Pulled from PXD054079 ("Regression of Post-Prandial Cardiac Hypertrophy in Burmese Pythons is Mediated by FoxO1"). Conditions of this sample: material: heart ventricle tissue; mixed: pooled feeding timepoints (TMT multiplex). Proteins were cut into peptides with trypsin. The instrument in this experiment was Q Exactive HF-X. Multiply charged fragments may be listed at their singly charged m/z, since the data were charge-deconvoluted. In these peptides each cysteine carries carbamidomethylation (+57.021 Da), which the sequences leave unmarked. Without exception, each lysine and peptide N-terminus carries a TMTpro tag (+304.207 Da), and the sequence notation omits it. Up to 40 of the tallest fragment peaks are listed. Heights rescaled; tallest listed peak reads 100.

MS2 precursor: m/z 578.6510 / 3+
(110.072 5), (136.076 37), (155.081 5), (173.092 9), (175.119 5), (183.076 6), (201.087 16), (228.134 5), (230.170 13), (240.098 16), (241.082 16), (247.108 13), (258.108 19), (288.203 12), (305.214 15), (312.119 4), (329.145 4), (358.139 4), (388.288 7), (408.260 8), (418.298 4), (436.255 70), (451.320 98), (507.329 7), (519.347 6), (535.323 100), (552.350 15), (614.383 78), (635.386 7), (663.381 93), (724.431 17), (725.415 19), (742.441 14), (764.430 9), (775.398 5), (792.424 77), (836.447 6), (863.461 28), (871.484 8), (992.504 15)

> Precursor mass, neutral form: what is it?
Subtract 1.00728 from the m/z and multiply the result by 3: 1732.931 Da.

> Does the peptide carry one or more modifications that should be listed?
No, nothing to report.

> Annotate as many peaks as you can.
136.08 (imm. Y); 173.09 (EA-28 internal); 183.08 (EA-18 internal); 201.09 (EA internal); 228.13 (VQ internal); 240.10 (QE-18 internal); 258.11 (QE internal); 305.21 (tag ion); 329.15 (QEA internal); 408.26 (a1); 436.26 (b1); 451.32 (y1); 507.33 (a2); 535.32 (b2); 614.38 (y2); 635.39 (a3); 663.38 (b3); 724.43 (y3-18); 725.42 (y3-17); 742.44 (y3); 764.43 (a4); 775.40 (b4-17); 792.42 (b4); 863.46 (b5); 871.48 (y4); 992.50 (b6)

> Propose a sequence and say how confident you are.
#1 MVQEAEQYK [high, 99%]

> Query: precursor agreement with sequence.
Theory gives m/z 578.6511; the error is then -0.2 ppm.

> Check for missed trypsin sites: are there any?
Zero.

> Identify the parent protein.
Heat shock cognate 71 kDa protein-like (LOC103059585, A0A9F2WEE5), residues 518 to 526.

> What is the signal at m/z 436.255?
The m/z 436.255 peak is b1, meaning the first residue (M), charge 1+.